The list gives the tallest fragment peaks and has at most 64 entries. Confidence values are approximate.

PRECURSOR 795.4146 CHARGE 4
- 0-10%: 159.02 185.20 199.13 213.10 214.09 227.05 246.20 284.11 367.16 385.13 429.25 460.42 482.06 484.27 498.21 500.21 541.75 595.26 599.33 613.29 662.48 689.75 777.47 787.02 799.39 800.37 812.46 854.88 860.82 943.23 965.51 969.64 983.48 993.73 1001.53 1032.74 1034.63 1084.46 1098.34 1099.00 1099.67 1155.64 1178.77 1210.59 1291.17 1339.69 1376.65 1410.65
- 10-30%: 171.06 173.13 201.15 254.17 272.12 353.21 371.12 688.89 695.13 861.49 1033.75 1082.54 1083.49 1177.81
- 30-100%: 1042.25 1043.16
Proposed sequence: AVTVIDPEGTIPTNFNVAEKPADHSLSEVK (very high)
Modifications: none; Precursor mass error: +3.1 ppm; Taxon: Homo sapiens; Measured neutral mass: 3177.629 Da
Annotation: [(1042.25, "y19++"), (353.21, "b4-H2O+"), (1082.54, "y10+"), (254.17, "b3-H2O+"), (695.13, "y19+++"), (272.12, "b3+"), (1177.81, "y22++"), (371.12, "b4+"), (1083.49, "y10+ 13C"), (171.06, "b2+"), (943.23, "y17++"), (993.73, "y18++"), (799.39, "y7+"), (484.27, "b5+"), (965.51, "b10-H2O+"), (246.20, "y2+"), (599.33, "b6+"), (1210.59, "y11+"), (1339.69, "y12+"), (662.48, "y6+"), (1410.65, "y13+"), (983.48, "b10+"), (541.75, "y10++"), (812.46, "y15++")]

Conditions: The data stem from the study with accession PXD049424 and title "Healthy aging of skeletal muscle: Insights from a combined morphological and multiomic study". The specimen is from Homo sapiens. The sample: material: skeletal muscle biopsy; clinical group: healthy (no neuromuscular disorder); extract: whole tissue protein lysate, tryptic digest. Proteolysis: trypsin. Fragmentation was carried out by HCD, with Orbitrap Fusion Lumos as the instrument. Fragment m/z values are accurate only to about 0.5.